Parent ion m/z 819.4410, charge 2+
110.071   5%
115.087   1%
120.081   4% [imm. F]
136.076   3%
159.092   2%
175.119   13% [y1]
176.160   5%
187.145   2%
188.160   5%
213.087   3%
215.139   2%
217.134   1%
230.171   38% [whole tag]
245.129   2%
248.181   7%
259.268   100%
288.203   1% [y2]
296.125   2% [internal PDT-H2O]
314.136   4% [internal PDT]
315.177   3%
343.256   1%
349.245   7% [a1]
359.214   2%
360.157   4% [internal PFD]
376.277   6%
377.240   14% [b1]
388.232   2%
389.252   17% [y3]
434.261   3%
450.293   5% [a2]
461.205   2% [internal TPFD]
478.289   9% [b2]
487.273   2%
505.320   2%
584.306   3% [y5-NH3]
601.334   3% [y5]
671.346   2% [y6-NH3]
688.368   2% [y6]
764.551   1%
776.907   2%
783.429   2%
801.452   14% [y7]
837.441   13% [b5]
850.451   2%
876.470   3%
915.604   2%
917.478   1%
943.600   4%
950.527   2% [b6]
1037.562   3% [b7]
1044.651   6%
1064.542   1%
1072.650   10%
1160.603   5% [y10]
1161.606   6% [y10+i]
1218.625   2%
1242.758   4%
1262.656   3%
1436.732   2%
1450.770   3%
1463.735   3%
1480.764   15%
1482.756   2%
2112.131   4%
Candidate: (+229.16)-FTPFDISPDTLR (near certain, 99%)
Elemental formula: C73[13C]4H117N16[15N]O22
Monoisotopic mass: 1636.8664 Da
Error: +0.7 ppm
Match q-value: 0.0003
Species: Bacillus subtilis
Neutral mass: 1636.867 Da
Stretches of unproven order: P3-D5, P8-D9

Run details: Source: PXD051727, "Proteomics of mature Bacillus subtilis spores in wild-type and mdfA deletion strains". The biological material was derived from Bacillus subtilis PY79. Conditions of this sample: strain: PY79; material: mature spores; extract: high pH reversed-phase peptide fraction; fraction: 5. Protein cleavage by trypsin. MS used: Orbitrap Fusion.